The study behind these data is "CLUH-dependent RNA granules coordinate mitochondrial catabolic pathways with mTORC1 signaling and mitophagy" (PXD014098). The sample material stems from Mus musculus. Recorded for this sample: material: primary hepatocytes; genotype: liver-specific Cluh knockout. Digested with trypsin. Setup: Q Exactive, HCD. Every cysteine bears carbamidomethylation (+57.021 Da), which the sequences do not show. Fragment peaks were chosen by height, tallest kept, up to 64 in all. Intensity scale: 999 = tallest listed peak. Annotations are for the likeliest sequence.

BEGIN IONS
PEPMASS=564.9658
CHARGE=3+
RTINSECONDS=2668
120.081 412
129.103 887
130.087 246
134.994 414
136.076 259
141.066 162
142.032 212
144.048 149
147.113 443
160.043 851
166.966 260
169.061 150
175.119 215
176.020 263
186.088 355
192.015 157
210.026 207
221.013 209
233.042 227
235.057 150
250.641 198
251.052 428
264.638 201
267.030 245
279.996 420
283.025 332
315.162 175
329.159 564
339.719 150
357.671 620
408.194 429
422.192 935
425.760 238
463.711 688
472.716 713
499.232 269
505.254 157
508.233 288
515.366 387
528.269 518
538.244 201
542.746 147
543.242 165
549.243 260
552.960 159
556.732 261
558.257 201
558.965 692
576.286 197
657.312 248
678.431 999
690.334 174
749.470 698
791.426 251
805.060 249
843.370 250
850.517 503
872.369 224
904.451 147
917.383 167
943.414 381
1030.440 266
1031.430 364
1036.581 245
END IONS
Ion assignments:
- 120.081: Imm-F
- 129.103: y1-H2O
- 130.087: y1-NH3
- 136.076: Imm-Y
- 147.113: y1
- 264.638: b4++
- 329.159: b5++
- 339.719: y5++
- 357.671: b6++
- 422.192: b7++
- 425.760: y7++
- 463.711: b8-H2O++
- 472.716: b8++
- 499.232: b9-H2O++
- 508.233: b9++
- 515.366: y4
- 528.269: b4
- 558.965: parent-H2O+++
- 657.312: b5
- 678.431: y5
- 749.470: y6
- 843.370: b7
- 850.517: y7
- 1036.581: y9
Peptide call: FRSHEGETAYIRVK
Est. probability: 0.99
PTMs: none; Formula: C75H117N23O22; Error: +0.7 ppm; Share of listed intensity explained: 53%; Bond coverage: 8 of 13; Source protein: Serine/arginine-rich splicing factor 1 (Srsf1, Q6PDM2); Protein positions: 180-193